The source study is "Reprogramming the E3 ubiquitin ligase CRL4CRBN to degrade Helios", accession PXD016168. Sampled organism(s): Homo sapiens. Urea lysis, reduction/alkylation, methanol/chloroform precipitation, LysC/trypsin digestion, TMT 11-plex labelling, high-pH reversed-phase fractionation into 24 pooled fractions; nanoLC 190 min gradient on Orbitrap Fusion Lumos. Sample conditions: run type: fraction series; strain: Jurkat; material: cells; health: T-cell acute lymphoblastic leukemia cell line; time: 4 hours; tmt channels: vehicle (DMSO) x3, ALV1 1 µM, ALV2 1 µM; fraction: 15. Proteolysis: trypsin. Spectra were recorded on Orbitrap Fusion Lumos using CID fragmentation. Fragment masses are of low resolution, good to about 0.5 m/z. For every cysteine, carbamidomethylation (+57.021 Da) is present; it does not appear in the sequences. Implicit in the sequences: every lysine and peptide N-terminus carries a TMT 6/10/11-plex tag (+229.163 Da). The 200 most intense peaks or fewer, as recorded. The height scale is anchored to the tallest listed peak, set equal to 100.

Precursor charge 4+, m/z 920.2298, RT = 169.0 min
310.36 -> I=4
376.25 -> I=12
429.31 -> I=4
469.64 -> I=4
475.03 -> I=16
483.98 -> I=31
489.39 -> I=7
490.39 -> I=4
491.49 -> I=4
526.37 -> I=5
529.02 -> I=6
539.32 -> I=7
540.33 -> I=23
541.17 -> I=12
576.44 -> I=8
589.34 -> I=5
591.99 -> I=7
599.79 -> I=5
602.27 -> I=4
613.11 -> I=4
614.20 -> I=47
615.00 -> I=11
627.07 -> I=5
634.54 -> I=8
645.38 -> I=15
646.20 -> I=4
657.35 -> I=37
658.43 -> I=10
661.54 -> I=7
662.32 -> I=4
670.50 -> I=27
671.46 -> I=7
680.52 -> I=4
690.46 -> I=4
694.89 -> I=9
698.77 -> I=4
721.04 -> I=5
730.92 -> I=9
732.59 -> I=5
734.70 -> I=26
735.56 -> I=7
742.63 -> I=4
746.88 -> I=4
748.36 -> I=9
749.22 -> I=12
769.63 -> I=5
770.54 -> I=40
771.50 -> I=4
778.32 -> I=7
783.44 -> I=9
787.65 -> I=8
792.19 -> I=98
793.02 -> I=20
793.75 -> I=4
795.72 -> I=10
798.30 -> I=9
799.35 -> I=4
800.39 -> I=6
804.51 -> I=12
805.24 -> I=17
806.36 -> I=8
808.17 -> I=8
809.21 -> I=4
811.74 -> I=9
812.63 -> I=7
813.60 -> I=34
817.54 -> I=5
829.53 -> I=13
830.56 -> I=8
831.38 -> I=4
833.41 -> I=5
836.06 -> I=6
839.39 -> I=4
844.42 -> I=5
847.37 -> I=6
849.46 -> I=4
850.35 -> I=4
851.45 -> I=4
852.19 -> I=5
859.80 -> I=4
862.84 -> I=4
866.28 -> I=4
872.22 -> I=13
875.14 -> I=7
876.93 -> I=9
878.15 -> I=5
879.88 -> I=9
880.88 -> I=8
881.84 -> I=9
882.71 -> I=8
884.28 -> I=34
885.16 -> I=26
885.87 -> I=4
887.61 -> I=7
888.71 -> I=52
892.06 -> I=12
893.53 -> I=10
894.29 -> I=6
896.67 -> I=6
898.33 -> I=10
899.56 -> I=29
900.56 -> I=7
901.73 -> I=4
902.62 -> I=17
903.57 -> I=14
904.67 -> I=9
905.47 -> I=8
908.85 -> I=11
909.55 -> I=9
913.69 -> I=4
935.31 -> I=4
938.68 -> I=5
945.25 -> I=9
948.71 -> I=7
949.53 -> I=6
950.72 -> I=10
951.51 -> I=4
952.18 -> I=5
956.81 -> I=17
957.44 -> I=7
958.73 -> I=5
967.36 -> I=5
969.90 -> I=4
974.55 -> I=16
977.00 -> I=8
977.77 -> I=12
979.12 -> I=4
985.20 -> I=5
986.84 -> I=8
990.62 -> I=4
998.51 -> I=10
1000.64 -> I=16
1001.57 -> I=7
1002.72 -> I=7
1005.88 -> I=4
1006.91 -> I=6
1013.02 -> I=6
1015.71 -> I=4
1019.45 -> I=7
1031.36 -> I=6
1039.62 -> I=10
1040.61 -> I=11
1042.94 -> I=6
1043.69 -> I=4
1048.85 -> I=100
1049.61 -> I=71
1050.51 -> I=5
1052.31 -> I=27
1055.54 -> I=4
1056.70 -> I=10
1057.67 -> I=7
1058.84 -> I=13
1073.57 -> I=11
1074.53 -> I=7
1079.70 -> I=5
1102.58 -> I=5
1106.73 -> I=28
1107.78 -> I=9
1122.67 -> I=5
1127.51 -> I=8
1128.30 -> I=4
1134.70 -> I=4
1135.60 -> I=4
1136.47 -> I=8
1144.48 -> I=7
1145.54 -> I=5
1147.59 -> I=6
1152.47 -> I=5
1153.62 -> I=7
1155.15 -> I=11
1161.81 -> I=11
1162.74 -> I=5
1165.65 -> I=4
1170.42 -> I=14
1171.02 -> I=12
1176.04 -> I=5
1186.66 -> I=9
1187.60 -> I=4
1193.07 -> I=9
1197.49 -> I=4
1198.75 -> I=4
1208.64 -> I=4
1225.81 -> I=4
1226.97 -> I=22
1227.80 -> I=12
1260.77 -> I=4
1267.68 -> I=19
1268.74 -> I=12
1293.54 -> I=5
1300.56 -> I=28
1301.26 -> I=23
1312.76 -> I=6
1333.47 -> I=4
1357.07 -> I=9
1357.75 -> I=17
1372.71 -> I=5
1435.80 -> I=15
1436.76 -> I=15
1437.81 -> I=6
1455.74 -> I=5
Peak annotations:
y9	1056.70
y11	1267.68
y11++	634.54
y13	1435.80
y16++	884.28
y19++	1048.85
y24++	1357.07
y25+++	950.72
b4	645.38
b6	829.53
b7++	483.98
b8	1079.70
b8++	540.33
b9++	614.20
b11++	734.70
b12++	792.19
b15++	956.81
y9-NH3 or y19-H2O++	1039.62
b4 isotope	646.20
b6 isotope	830.56
y9 isotope	1057.67
y11 isotope	1268.74
y13 isotope	1436.76
Best hit: TSVQPSHLFIQDPTMPPHPAPNPLTQLEEAR (firm, 99%)
Precursor error: +0.7 ppm
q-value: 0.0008
Protein: Axin-1 (AXIN1, O15169)
Observed mass: 3676.890 Da